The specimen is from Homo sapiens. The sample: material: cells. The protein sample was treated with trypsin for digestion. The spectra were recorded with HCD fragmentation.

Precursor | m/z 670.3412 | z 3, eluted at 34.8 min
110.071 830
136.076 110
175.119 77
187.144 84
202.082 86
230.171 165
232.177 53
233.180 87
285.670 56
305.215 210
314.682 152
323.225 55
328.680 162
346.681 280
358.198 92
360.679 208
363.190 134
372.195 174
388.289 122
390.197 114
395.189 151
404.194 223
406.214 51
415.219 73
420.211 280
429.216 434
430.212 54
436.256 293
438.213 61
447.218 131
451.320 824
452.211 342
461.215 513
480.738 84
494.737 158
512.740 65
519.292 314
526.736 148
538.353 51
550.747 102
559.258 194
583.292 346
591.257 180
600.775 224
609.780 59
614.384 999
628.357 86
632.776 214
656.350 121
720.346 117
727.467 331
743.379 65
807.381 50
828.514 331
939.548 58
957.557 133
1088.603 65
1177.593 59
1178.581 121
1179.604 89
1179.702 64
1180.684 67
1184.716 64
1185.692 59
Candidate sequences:
1. [TMTpro]-MM[Oxidation]HSNMETLYK[TMTpro] (95%)
Modifications: a TMTpro tag on the N-terminus, oxidation on M2 and a TMTpro tag on K11; Calculated monoisotopic mass: 2008.0077 Da; Error: -3.0 ppm; Backbone bonds with an ion: 10 of 10; Precursor neutral mass: 2008.002 Da; Stretches of unproven order: none
Explained peaks:
110.071 830 H immonium
136.076 110 Y immonium
175.119 77 unassigned
187.144 84 unassigned
202.082 86 int(SN)
230.171 165 unassigned
232.177 53 unassigned
233.180 87 unassigned
285.670 56 unassigned
305.215 210 cleaved tag
314.682 152 unassigned
323.225 55 unassigned
328.680 162 unassigned
346.681 280 unassigned
358.198 92 unassigned
360.679 208 b3(2+)
363.190 134 unassigned
372.195 174 unassigned
388.289 122 unassigned
390.197 114 unassigned
395.189 151 b4-H2O(2+)
404.194 223 b4(2+)
406.214 51 unassigned
415.219 73 unassigned
420.211 280 unassigned
429.216 434 unassigned
430.212 54 unassigned
436.256 293 b1
438.213 61 unassigned
447.218 131 unassigned
451.320 824 y1
452.211 342 b5-H2O(2+)
461.215 513 b5(2+)
480.738 84 unassigned
494.737 158 unassigned
512.740 65 unassigned
519.292 314 b2-CH4SO
526.736 148 b6(2+)
538.353 51 unassigned
550.747 102 unassigned
559.258 194 unassigned
583.292 346 b2
591.257 180 b7(2+)
600.775 224 unassigned
609.780 59 unassigned
614.384 999 y2
628.357 86 unassigned
632.776 214 b8-H2O(2+)
656.350 121 b3-CH4SO
720.346 117 b3
727.467 331 y3
743.379 65 b4-CH4SO
807.381 50 b4
828.514 331 y4
939.548 58 y5-H2O
957.557 133 y5
1088.603 65 y6
1177.593 59 unassigned
1178.581 121 unassigned
1179.604 89 unassigned
1179.702 64 unassigned
1180.684 67 unassigned
1184.716 64 unassigned
1185.692 59 unassigned